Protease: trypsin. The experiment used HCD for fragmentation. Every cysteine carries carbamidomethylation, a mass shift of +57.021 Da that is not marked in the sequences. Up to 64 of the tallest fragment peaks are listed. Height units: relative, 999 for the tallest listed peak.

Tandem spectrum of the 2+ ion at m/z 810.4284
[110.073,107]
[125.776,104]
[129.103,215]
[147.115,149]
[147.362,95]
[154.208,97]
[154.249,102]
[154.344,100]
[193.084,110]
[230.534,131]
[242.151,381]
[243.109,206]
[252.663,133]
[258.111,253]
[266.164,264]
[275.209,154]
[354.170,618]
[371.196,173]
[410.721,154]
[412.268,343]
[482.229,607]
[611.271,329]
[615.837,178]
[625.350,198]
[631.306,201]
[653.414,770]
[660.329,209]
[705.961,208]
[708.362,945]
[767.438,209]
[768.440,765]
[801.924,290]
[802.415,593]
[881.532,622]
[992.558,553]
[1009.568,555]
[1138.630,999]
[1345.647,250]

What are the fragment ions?
110.073 immonium H, 129.103 y1-H2O, 147.115 y1, 242.151 int(LQ), 258.111 int(QE), 266.164 int(HK), 275.209 y2, 354.170 b3, 371.196 int(ELQ), 412.268 y3, 482.229 b4, 611.271 b5, 653.414 y5, 768.440 y6, 801.924 p-NH3^2+, 881.532 y7, 992.558 y8-NH3, 1138.630 y9, 1345.647 b11

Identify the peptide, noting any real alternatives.
[Gln->pyro-Glu]-QELQEQLDLQHKK
Confidence: almost certain

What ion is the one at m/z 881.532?
The ion at m/z 881.532 is y7, corresponding to the last 7 residues (LDLQHKK), charge 1+.

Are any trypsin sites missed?
1; cleavage was missed after K12.

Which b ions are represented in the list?
b3, b4, b5 and b11.